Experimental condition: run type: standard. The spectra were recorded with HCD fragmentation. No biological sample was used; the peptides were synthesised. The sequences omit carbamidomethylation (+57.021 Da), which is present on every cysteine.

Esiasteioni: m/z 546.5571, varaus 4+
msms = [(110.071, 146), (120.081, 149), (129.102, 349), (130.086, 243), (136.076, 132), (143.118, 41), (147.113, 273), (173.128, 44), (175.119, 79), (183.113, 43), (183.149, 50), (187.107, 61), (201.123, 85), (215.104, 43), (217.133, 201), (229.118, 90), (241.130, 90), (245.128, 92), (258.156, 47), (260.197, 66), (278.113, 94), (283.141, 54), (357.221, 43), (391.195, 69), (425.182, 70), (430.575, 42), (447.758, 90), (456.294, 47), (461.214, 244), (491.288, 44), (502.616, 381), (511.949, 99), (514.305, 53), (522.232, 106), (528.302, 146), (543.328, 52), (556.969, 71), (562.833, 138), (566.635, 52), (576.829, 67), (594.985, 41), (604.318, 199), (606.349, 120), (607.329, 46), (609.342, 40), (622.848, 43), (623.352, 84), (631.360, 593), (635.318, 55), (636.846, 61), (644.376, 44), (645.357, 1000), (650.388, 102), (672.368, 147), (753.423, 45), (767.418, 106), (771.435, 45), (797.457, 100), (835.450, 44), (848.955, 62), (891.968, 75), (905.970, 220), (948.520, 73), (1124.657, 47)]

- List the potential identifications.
  TRVVSEVQRPHPFYNLLK
How sure: 0.99

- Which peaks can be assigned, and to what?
  * 147.11 = y1
* 260.20 = y2
* 650.39 = y5
* 797.46 = y6
* 447.76 = y7^2
* 258.16 = b2
* 357.22 = b3
* 456.29 = b4
* 543.33 = b5
* 672.37 = b6
* 771.44 = b7
* 528.30 = b9^2
* 576.83 = b10^2
* 645.36 = b11^2
* 430.58 = b11^3
* 767.42 = b13^2
* 511.95 = b13^3
* 848.96 = b14^2
* 905.97 = b15^2
* 604.32 = b15^3
* 129.10 = y1-18
* 130.09 = y1-17
* 241.13 = b2-17
* 753.42 = b7-18
* 636.85 = b11-17^2
* 644.38 = a6
* 187.11 = int(VS)
* 201.12 = int(EV-28)
* 217.13 = int(PF-28)
* 229.12 = int(EV)
* 245.13 = int(PF)
* 278.11 = int(YN)
* 391.20 = int(YNL)
* 425.18 = int(FYN)
* 522.23 = int(PFYN)
* 635.32 = int(PFYNL)
* 110.07 = Imm-H
* 120.08 = Imm-F
* 136.08 = Imm-Y

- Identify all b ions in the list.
  b2, b3, b4, b5, b6, b7, b9, b10, b11, b13, b14 and b15.